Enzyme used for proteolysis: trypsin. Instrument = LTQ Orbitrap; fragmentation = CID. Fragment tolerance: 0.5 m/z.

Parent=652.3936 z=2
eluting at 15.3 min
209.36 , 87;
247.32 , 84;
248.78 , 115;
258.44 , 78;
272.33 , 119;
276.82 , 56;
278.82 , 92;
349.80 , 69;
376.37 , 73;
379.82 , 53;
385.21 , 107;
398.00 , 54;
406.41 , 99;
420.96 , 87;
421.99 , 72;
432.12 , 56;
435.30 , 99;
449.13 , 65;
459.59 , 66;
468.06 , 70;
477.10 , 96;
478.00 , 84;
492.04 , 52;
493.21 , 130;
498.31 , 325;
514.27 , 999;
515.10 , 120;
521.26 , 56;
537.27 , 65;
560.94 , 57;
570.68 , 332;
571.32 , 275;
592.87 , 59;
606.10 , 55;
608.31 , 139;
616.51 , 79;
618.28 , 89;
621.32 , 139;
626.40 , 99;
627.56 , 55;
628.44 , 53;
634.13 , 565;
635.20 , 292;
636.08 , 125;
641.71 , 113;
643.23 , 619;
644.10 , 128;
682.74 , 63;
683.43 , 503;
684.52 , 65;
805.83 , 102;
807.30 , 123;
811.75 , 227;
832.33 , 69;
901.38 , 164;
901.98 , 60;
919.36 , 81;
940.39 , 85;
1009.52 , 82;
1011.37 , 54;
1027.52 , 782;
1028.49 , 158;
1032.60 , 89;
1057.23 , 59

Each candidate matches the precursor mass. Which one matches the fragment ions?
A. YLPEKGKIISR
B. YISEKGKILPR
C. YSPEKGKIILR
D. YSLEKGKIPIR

The answer is B. Matched b and y ions stand at 5 for A, 16 for B, 4 for C and 11 for D.

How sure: firm, 99%
Fragment matches: {"y3": 385.21, "y7++": 406.41, "b4": 493.21, "y4": 498.31, "y9++": 514.27, "y10++": 570.68, "b5": 621.32, "y5": 626.40, "precursor-H2O++": 643.23, "y6": 683.43, "y6 isotope": 684.52, "b8": 919.36, "y9": 1027.52, "y9 isotope": 1028.49, "b9": 1032.60}